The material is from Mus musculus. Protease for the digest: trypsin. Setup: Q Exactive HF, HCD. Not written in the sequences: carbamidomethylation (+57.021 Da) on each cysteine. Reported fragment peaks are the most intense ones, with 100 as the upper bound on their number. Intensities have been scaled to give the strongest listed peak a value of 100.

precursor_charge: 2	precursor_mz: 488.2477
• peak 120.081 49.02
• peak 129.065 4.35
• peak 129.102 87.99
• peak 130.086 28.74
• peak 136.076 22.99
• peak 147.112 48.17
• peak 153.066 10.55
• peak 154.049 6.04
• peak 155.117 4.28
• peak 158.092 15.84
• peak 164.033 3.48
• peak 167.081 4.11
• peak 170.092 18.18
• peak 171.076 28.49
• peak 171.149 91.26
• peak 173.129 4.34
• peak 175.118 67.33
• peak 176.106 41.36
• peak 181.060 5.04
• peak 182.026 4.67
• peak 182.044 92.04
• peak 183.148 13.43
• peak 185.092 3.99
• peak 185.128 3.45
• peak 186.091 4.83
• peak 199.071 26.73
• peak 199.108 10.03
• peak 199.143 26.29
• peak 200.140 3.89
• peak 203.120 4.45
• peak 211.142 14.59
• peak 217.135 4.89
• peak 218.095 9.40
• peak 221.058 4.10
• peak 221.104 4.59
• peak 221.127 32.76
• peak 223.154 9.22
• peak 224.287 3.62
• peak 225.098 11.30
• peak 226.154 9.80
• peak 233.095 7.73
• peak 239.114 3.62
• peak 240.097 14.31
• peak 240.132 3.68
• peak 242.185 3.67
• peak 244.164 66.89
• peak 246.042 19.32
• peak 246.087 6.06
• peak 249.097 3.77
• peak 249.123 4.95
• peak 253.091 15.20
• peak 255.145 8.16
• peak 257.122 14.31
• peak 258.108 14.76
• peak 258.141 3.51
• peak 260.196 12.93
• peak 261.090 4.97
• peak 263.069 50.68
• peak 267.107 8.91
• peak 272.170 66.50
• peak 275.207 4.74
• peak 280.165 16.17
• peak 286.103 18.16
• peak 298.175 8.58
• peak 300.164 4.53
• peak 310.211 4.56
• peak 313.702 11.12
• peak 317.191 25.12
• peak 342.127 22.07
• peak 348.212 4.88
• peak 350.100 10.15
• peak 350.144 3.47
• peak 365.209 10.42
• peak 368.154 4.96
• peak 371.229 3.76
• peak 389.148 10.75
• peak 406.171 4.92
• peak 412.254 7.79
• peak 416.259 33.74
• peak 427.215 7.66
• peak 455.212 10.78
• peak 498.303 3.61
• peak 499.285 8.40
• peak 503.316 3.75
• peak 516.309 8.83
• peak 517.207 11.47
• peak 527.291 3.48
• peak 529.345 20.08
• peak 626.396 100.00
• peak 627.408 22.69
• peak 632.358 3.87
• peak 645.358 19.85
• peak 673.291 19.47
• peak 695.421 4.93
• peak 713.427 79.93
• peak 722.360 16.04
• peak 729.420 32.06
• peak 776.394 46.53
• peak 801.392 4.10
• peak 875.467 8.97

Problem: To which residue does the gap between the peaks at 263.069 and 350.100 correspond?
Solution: The separation is 87.031, consistent with serine (S) at residue mass 87.032.

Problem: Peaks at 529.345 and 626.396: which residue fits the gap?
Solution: It works out to 97.051, which fits proline (P) (residue mass 97.053).

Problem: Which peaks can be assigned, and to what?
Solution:
y1 +R 175.118
y3 +AA 317.191
y4 +V 416.259
y5 +L 529.345
y6 +P 626.396
y6++ 313.702
y7 +S 713.427
b2 +DM(+15.99) 263.069
b3 +S 350.100
y1-NH3 158.092
y3-NH3 300.164
y7-H2O 695.421
y7-H2O++ 348.212
b2-CH4SO 199.071
b3-CH4SO 286.103
internal SPL-H2O 280.165
internal SPL 298.175
internal PLV 310.211

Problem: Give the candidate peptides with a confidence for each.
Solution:
1. DM(+15.99)SPLVAAR	99%

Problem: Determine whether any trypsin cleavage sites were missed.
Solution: Zero missed sites.